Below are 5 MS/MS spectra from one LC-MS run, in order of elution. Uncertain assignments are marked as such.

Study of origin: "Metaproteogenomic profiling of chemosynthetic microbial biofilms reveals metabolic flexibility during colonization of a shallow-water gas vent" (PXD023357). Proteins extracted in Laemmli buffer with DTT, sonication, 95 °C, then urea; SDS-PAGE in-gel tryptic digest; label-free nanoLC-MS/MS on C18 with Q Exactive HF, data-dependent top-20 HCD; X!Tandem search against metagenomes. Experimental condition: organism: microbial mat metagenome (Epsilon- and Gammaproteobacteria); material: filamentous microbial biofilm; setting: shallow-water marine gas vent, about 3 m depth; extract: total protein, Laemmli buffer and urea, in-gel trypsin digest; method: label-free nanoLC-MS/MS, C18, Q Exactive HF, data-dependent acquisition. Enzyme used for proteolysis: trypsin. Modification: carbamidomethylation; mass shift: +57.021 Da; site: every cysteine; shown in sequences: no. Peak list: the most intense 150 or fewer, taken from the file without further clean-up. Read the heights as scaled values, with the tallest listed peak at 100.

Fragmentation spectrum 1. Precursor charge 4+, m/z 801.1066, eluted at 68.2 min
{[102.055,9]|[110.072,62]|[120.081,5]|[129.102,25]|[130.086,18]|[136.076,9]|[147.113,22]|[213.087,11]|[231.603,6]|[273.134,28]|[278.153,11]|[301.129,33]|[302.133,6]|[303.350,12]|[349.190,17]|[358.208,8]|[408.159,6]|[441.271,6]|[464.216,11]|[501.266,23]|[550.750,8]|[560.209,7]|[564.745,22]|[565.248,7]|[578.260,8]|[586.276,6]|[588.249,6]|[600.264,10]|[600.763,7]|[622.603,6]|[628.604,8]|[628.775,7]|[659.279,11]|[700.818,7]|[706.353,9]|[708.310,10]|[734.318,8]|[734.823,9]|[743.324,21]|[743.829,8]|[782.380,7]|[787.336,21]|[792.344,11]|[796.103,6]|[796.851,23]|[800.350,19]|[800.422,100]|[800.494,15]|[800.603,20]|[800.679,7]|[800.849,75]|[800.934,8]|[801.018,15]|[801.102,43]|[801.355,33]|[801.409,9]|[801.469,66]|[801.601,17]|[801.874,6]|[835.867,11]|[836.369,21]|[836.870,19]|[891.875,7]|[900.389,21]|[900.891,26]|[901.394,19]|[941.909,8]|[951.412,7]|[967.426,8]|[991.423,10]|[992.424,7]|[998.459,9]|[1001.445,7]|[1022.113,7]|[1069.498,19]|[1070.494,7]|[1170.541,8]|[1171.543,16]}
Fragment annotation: 147.113 y(1) +K, 1001.445 y(19) 2+, 967.426 y(28) 3+, 301.129 b(2) +HY, 560.209 b(5) +DSG, 659.279 b(6) +V, 787.336 b(7) +Q, 991.423 b(9) +FG, 564.745 b(10) 2+ +H, 600.264 b(11) 2+ +A, 628.775 b(12) 2+ +G, 743.324 b(15) 2+ +ASA, 835.867 b(17) 2+ +NA, 900.389 b(18) 2+ +E, 129.102 y(1)-H2O, 130.086 y(1)-NH3, 231.603 y(4)-NH3 2+, 734.318 b(15)-H2O 2+, 891.875 b(18)-NH3 2+, 273.134 a(2), 800.849 prec 4+, 302.133 int(ETA), 102.055 immonium E, 110.072 immonium H, 120.081 immonium F, 136.076 immonium Y, 565.248 b(10) 2+ M+1, 600.763 b(11) 2+ M+1, 734.823 b(15)-H2O 2+ M+1, 743.829 b(15) 2+ M+1, 801.102 prec 4+ M+1, 801.355 prec 4+ M+2, 801.601 prec 4+ M+3, 836.369 b(17) 2+ M+1, 836.870 b(17) 2+ M+2, 900.891 b(18) 2+ M+1, 901.394 b(18) 2+ M+2, 992.424 b(9) M+1
Peptide: HYDSGVQFGHAGASANAESETAEYKNNAM(ox)K via the M+1 peak [90%]
Molecular formula: C134H198N40O50S | Calculated mass: 3199.3901 Da | Stretches of unproven order: H1-Y2, D3-G5, F8-G9, A13-A15, N16-A17, S19-M29

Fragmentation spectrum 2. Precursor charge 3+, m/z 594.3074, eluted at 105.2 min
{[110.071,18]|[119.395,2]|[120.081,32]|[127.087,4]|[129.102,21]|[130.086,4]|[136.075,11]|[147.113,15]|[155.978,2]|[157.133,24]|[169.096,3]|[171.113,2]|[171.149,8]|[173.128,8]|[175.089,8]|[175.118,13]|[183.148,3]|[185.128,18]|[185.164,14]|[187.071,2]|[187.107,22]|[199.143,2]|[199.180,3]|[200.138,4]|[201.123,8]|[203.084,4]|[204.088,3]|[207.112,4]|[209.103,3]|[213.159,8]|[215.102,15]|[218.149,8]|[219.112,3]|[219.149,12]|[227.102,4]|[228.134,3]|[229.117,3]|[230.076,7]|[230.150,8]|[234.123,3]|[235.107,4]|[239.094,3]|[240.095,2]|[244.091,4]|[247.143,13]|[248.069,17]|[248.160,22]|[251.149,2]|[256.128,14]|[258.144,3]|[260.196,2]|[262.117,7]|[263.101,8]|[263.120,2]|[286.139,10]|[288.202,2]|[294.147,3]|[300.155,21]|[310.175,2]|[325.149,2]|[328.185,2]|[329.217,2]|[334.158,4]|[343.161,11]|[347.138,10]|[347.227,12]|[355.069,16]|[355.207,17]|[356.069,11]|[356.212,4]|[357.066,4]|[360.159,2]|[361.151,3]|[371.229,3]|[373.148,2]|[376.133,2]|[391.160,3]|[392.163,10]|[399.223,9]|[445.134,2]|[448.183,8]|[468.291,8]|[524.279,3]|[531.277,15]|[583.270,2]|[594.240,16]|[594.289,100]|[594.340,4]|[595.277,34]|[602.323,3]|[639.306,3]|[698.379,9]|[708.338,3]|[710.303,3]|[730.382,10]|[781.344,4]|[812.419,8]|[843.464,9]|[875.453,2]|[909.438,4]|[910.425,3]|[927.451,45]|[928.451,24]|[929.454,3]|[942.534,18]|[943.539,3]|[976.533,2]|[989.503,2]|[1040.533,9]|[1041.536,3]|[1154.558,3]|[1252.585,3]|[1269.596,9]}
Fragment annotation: no assignments
Peptide: not identified

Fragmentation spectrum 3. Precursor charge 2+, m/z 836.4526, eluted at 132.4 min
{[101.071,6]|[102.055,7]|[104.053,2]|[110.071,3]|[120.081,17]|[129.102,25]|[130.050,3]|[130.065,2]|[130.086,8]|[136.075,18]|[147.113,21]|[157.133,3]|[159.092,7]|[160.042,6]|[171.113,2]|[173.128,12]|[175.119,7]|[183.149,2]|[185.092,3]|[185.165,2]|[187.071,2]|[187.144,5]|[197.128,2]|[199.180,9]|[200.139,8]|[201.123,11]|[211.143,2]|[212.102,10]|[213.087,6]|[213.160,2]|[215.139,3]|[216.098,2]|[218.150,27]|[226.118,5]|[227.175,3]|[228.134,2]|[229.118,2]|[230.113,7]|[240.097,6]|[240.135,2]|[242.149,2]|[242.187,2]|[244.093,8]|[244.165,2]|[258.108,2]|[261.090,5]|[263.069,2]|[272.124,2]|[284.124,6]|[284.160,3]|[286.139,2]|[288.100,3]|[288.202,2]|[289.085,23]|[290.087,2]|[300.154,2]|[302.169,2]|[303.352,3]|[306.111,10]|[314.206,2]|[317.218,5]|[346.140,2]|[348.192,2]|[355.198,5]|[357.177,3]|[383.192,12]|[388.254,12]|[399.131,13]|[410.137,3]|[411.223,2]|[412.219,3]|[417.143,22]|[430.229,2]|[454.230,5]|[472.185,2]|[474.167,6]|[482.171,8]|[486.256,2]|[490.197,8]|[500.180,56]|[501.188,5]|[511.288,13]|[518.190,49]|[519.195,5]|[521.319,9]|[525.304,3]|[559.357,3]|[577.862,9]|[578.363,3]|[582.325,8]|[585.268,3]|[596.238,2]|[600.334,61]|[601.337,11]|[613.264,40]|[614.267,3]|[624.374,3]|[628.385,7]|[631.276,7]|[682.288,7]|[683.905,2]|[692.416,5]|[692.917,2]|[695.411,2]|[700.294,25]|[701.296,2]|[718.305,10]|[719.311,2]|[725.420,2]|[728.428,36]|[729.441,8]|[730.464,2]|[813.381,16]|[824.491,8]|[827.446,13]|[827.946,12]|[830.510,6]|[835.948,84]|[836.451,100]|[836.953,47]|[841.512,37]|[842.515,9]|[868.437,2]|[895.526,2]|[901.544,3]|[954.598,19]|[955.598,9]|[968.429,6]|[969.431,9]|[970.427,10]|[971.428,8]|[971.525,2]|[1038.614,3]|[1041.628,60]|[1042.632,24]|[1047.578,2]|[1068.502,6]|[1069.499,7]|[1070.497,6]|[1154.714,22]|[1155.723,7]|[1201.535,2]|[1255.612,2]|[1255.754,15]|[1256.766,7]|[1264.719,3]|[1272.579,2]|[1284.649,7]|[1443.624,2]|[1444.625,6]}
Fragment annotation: 147.113 y(1) +K, 218.150 y(2) +A, 317.218 y(3) +V, 388.254 y(4) +A, 600.334 y(6) +PD, 728.428 y(7) +K, 841.512 y(8) +I, 954.598 y(9) +I, 1041.628 y(10) +S, 521.319 y(10) 2+, 1154.714 y(11) +L, 577.862 y(11) 2+, 1255.754 y(12) +T, 628.385 y(12) 2+, 692.416 y(13) 2+ +Q, 160.042 b(1) +(fo)-M, 289.085 b(2) +E, 417.143 b(3) +Q, 518.190 b(4) +T, 631.276 b(5) +L, 718.305 b(6) +S, 1284.649 b(11), 129.102 y(1)-H2O, 130.086 y(1)-NH3, 200.139 y(2)-H2O, 201.123 y(2)-NH3, 486.256 y(5)-NH3, 582.325 y(6)-H2O, 824.491 y(8)-NH3, 683.905 y(13)-NH3 2+, 399.131 b(3)-H2O, 500.180 b(4)-H2O, 613.264 b(5)-H2O, 700.294 b(6)-H2O, 813.381 b(7)-H2O, 261.090 a(2), 490.197 a(4), 827.446 prec-H2O 2+, 836.451 prec 2+, 171.113 int(AV), 185.092 int(PD-CO), 187.071 int(DA), 187.144 int(TL-CO), 197.128 int(TL-H2O), 199.180 int(II-CO), 212.102 int(QT-H2O), 213.087 int(PD), 215.139 int(TL), 227.175 int(II), 230.113 int(QT), 240.097 int(EQ-H2O), 242.149 int(AVA), 242.187 int(IK), 258.108 int(EQ), 284.124 int(PDA), 284.160 int(TLS-H2O), 286.139 int(DAV), 302.169 int(TLS), 314.206 int(LSI), 357.177 int(DAVA), 383.192 int(PDAV), 412.219 int(KPDA), 430.229 int(QTLS), 454.230 int(PDAVA), 101.071 immonium Q, 102.055 immonium E, 104.053 immonium M, 290.087 b(2) M+1, 501.188 b(4)-H2O M+1, 519.195 b(4) M+1, 578.363 y(11) 2+ M+1, 601.337 y(6) M+1, 614.267 b(5)-H2O M+1, 692.917 y(13) 2+ M+1, 701.296 b(6)-H2O M+1, 719.311 b(6) M+1, 827.946 prec-H2O 2+ M+1, 836.953 prec 2+ M+1, 842.515 y(8) M+1, 955.598 y(9) M+1, 1042.632 y(10) M+1, 1155.723 y(11) M+1, 1256.766 y(12) M+1
Peptide: (fo)-MEQTLSIIKPDAVAK [90%]
Molecular formula: C73H126N18O24S | Calculated mass: 1670.8913 Da | Stretches of unproven order: P10-D11

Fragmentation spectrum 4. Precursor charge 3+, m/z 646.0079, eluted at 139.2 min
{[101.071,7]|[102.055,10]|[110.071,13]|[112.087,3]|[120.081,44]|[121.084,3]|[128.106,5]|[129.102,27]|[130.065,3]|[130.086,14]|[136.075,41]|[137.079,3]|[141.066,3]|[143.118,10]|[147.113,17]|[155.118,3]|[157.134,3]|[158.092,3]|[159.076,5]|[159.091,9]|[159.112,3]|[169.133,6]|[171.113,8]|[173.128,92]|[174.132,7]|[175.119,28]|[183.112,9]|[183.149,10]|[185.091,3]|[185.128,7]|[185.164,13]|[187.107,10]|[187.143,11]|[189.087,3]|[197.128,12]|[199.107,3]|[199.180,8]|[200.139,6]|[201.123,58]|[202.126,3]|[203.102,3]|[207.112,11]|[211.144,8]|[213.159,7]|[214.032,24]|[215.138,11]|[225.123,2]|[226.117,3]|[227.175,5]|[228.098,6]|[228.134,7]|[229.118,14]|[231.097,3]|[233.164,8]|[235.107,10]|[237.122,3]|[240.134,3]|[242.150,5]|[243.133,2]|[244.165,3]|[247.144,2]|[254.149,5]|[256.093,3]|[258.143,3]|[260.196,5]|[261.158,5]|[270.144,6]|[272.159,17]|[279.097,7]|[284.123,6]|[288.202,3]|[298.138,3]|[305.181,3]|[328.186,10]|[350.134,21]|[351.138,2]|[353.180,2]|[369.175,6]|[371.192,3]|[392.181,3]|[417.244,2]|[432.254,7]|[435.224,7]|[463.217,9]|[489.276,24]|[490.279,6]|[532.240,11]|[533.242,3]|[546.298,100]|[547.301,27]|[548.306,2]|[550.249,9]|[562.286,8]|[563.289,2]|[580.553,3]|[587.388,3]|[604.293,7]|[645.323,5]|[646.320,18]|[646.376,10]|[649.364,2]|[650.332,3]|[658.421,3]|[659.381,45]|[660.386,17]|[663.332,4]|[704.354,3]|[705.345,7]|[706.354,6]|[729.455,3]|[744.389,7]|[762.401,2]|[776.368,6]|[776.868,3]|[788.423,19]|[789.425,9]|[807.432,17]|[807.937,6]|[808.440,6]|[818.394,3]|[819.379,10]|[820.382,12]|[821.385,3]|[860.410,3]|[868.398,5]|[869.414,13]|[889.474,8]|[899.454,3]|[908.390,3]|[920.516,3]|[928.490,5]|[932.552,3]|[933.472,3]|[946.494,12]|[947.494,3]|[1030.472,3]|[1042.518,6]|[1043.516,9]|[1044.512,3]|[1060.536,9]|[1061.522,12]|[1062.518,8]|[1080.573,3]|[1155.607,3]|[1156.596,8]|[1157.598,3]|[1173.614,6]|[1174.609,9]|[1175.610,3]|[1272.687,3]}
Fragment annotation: 175.119 y(1) +R, 288.202 y(2) +I, 432.254 y(4) +GS, 489.276 y(5) +G, 546.298 y(6) +G, 659.381 y(7) +L, 788.423 y(8) +E, 889.474 y(9) +T, 946.494 y(10) +G, 1061.522 y(11) +N(deam), 1174.609 y(12) +L, 201.123 b(2) +SI, 272.159 b(3) +A, 435.224 b(4) +Y, 550.249 b(5) +D, 663.332 b(6) +I, 762.401 b(7) +V, 158.092 y(1)-NH3, 928.490 y(10)-H2O, 1043.516 y(11)-H2O, 1156.596 y(12)-H2O, 183.112 b(2)-H2O, 254.149 b(3)-H2O, 532.240 b(5)-H2O, 744.389 b(7)-H2O, 173.128 a(2), 244.165 a(3), 141.066 int(GT-H2O), 143.118 int(LG-CO), 157.134 int(IA-CO), 159.076 int(GT), 171.113 int(LG), 185.128 int(IA), 185.164 int(IV-CO), 203.102 int(TE-CO), 207.112 int(AY-CO), 213.159 int(IV), 215.138 int(EL-CO), 225.123 int(EL-H2O), 228.134 int(LGG), 229.118 int(DI), 231.097 int(TE), 235.107 int(AY), 240.134 int(GSI-H2O), 243.133 int(EL), 258.143 int(GSI), 279.097 int(YD), 328.186 int(DIV), 350.134 int(AYD), 392.181 int(YDI), 463.217 int(IAYD), 102.055 immonium E, 112.087 immonium R-NH3, 136.075 immonium Y, 137.079 immonium Y M+1, 174.132 a(2) M+1, 202.126 b(2) M+1, 351.138 int(AYD) M+1, 490.279 y(5) M+1, 533.242 b(5)-H2O M+1, 547.301 y(6) M+1, 548.306 y(6) M+2, 660.386 y(7) M+1, 789.425 y(8) M+1, 947.494 y(10) M+1, 1044.512 y(11)-H2O M+1, 1062.518 y(11) M+1, 1157.598 y(12)-H2O M+1, 1175.610 y(12) M+1
Peptide: SIAYDIVLN(deam)GTELGGGSIR [50%]; else SIAYDIVLNGTELGGGSIR via the M+1 peak [40%]

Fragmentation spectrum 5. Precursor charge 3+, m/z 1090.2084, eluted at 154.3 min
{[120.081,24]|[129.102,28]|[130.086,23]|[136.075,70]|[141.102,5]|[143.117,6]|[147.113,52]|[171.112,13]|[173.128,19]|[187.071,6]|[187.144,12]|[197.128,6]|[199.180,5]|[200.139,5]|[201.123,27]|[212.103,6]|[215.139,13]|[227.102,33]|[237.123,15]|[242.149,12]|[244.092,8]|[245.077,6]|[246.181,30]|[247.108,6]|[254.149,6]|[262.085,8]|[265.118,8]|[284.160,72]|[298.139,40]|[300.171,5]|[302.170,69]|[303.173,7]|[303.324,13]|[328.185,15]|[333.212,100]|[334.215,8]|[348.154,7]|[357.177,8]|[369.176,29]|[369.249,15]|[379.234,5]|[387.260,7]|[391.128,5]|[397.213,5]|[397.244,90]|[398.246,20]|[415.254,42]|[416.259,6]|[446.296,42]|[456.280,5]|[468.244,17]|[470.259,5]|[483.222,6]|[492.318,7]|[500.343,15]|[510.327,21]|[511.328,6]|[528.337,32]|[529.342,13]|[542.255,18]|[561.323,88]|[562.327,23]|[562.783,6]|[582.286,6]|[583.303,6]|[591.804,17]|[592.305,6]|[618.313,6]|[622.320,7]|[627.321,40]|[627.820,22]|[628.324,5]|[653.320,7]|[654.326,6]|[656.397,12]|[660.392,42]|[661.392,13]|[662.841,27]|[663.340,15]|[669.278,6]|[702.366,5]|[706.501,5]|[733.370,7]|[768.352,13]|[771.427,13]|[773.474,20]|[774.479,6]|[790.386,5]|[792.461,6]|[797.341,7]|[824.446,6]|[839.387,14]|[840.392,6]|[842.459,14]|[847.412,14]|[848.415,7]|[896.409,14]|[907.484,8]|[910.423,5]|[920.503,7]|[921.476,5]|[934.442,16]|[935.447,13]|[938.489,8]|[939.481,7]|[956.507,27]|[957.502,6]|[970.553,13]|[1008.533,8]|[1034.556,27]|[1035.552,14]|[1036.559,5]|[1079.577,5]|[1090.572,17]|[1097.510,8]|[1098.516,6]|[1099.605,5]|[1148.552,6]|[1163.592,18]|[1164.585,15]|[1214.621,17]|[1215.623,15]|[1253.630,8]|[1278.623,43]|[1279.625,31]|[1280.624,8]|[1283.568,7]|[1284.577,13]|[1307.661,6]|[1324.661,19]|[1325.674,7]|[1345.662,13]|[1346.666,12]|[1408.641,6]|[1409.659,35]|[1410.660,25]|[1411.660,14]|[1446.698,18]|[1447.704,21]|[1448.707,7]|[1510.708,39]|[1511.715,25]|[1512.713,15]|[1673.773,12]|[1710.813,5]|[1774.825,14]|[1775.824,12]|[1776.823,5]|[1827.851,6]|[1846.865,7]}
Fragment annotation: 147.113 y(1) +K, 246.181 y(2) +V, 201.123 b(2) +SL, 302.170 b(3) +T, 415.254 b(4) +I, 528.337 b(5) +L, 656.397 b(6) +Q, 771.427 b(7) +D, 842.459 b(8) +A, 956.507 b(9) +N, 1253.630 b(12) +PEA, 1324.661 b(13) +A, 129.102 y(1)-H2O, 130.086 y(1)-NH3, 284.160 b(3)-H2O, 397.244 b(4)-H2O, 510.327 b(5)-H2O, 824.446 b(8)-H2O, 938.489 b(9)-H2O, 173.128 a(2), 387.260 a(4), 500.343 a(5), 242.149 int(AAV), 298.139 int(PEA), 328.185 int(VID), 357.177 int(LQD), 369.176 int(PEAA), 456.280 int(TILQ), 468.244 int(PEAAV), 470.259 int(ILQD), 120.081 immonium F, 303.173 b(3) M+1, 398.246 b(4)-H2O M+1, 416.259 b(4) M+1, 511.328 b(5)-H2O M+1, 529.342 b(5) M+1, 957.502 b(9) M+1, 1325.674 b(13) M+1
Peptide: SLTILQDANPEAAVATFTM(ox)DENTVIDLMVK via the M+2 peak [45%]; else SLTILQDANPEAAVATFTMDEN(deam)TVIDLM(ox)VK via the M+1 peak [35%]; else SLTILQDANPEAAVATFTMDENTVIDLM(ox)VK via the M+2 peak [10%]